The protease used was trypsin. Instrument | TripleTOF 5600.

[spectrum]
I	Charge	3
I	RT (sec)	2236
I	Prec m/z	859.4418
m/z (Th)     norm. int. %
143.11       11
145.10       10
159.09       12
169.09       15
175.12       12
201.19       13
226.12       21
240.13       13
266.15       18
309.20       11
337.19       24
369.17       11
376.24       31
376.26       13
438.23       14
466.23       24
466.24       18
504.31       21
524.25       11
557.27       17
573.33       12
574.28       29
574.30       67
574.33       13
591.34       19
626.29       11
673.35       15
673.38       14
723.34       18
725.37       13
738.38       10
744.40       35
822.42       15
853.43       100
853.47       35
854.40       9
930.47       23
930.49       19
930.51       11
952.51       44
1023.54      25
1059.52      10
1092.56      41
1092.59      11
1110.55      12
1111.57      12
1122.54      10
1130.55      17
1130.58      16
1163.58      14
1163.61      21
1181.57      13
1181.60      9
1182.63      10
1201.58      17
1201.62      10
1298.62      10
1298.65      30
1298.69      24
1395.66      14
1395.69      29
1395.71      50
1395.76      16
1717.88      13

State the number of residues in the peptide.
22 residues long.

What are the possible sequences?
[iTRAQ8plex]-AQSFDVASAPPAAEWAVPQSSR, almost certain

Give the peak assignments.
175.12 -> y1 | 574.30 -> y5 | 673.35 -> y6 | 337.19 -> y6++ | 744.40 -> y7 | 930.49 -> y8 | 1059.52 -> y9 | 1130.55 -> y10 | 1201.58 -> y11 | 1298.65 -> y12 | 1395.69 -> y13 | 376.24 -> b1 | 504.31 -> b2 | 591.34 -> b3 | 853.43 -> b5 | 952.51 -> b6 | 1023.54 -> b7 | 1181.60 -> b9 | 557.27 -> y5-NH3 | 725.37 -> y14-NH3++ | 573.33 -> b3-H2O | 1092.56 -> b8-H2O | 1163.61 -> b9-H2O | 169.09 -> int(AP) | 226.12 -> int(PQ) | 240.13 -> int(PAA) | 266.15 -> int(APP) | 369.17 -> int(PAAE) | 466.23 -> int(PPAAE) | 626.29 -> int(PAAEWA) | 159.09 -> imm. W

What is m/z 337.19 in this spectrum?
The ion y6++ gives the peak at m/z 337.19; it corresponds to the last 6 residues (VPQSSR), charge 2+.

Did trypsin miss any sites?
Count: 0.

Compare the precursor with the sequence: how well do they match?
Expected m/z 859.4397; deviation +2.4 ppm.